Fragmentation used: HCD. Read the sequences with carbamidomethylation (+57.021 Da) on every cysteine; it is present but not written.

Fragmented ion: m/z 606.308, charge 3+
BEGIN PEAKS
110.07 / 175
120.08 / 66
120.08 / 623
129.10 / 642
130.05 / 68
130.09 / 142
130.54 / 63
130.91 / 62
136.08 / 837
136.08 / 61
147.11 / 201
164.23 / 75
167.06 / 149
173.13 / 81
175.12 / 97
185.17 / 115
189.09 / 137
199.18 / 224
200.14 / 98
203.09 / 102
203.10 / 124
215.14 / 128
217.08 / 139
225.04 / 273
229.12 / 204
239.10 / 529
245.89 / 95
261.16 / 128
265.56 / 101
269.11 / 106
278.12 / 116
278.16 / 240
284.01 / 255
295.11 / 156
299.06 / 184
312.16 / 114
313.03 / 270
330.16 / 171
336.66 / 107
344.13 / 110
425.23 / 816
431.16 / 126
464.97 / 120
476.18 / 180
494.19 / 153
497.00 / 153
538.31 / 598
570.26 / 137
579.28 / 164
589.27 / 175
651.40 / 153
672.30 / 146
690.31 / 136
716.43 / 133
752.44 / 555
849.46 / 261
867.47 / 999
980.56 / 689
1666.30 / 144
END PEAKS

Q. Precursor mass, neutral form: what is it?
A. Computed: 1815.902 Da. Method: (m/z − 1.00728) × 3.

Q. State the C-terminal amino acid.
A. K (lysine).

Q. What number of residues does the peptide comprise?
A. 15 residues.

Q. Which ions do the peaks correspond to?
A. imm(F) 120.08, y1-H2O 129.10, y1-NH3 130.09, imm(Y) 136.08, y1 147.11, a2 189.09, internal-LT 215.14, b2 217.08, internal-LD 229.12, internal-LF 261.16, internal-YN 278.12, y2 278.16, y3 425.23, b4-H2O 476.18, b4 494.19, y4 538.31, b5-H2O 589.27, y5 651.40, b6-H2O 690.31, y6 752.44, y7-H2O 849.46, y7 867.47, y8 980.56

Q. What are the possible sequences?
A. ESYNLTELDTILFMK
P(correct): 99%

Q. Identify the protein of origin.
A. Myosin light chain kinase family member 4 (MYLK4, Q86YV6), residues 195 to 209.

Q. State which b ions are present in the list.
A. b2 and b4.

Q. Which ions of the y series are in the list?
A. y1, y2, y3, y4, y5, y6, y7 and y8.

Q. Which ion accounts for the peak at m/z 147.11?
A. m/z 147.11 is identified as y1, representing the last residue (K), charge 1+.